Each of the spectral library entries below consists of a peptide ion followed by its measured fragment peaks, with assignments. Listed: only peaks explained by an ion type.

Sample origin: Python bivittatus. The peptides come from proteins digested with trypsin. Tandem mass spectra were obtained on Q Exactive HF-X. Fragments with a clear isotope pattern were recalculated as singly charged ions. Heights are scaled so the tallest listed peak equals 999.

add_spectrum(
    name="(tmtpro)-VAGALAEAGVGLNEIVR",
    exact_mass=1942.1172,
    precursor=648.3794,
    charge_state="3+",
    productMz=[175.119,201.087,244.093,274.187,305.214,387.271,404.283,475.321,532.342,575.385,603.379,630.357,688.469,716.462,743.441,787.500,800.463,899.531,916.543,956.552,1027.590,1044.599,1227.669],
    RelativeIntensity=[139,185,34,35,64,34,100,55,143,61,999,109,38,788,100,461,633,135,168,196,216,53,46],
    ann=["y1","internal AE","internal NE","y2","intact tag","y3","b1","b2","b3","a4","b4","y5","a5","b5","y6","b6","y7","y8","b7","y9","y10","b9","y12"]
)
Conf.: confident, 99%

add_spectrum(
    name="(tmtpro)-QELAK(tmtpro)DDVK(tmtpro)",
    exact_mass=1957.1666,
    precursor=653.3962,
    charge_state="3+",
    productMz=[305.214,433.273,451.320,550.389,562.316,665.416,675.400,746.437,780.445,1283.783,1293.764,1408.793,1958.176],
    RelativeIntensity=[177,138,238,232,133,135,84,77,95,61,101,232,999],
    ann=["intact tag","b1","y1","y2","b2","y3","b3","b4","y4","y6","b6","b7","precursor"]
)
Conf.: confident, 99%

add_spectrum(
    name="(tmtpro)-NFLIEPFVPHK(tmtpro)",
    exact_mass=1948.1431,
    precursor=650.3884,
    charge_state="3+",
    productMz=[110.072,120.081,207.124,217.134,235.119,243.134,245.128,305.214,344.197,419.258,451.320,538.330,566.326,588.379,679.410,685.431,792.494,921.536,1028.621,1137.661,1165.659],
    RelativeIntensity=[119,135,36,141,114,35,149,104,35,85,502,37,313,576,681,999,415,696,65,57,108],
    ann=["immonium H","immonium F","internal PH-CO","internal PF-CO","internal PH","internal IE","internal PF","intact tag","internal PFV","b1","y1","a2","b2","y2","b3","y3","b4","b5","y6","a7","b7"]
)
Conf.: confident, 99%